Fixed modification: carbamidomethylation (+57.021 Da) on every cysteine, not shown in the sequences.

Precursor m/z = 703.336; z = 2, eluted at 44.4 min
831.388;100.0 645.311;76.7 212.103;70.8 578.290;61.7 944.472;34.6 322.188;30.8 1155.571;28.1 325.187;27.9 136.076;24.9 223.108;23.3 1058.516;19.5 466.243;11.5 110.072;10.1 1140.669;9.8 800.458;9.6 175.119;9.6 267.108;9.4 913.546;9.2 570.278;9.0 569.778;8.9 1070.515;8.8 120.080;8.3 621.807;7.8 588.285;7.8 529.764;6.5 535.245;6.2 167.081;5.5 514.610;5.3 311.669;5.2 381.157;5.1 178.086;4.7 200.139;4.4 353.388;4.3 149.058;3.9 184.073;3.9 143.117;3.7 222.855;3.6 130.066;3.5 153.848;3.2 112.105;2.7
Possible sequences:
1. YSPNLWGHEFR (99%)
Modifications: none | Elemental formula: C66H88N18O17 | Monoisotopic mass: 1404.6575 Da | Intensity explained: 83% | Protein's organism: Homo sapiens | Neutral mass: 1404.657 Da
Identified fragments: 110.072 (H immonium), 120.080 (F immonium), 136.076 (Y immonium), 175.119 (y1), 212.103 (int(PN)), 223.108 (a2), 267.108 (int(HE)), 322.188 (y2), 325.187 (int(PNL)), 529.764 (y8(2+)), 569.778 (y9-17(2+)), 570.278 (y4-18), 578.290 (y9(2+)), 588.285 (y4), 621.807 (y10(2+)), 645.311 (y5), 831.388 (y6), 944.472 (y7), 1058.516 (y8), 1155.571 (y9)

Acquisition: The sample was prepared from Homo sapiens. How were the ions fragmented? By HCD.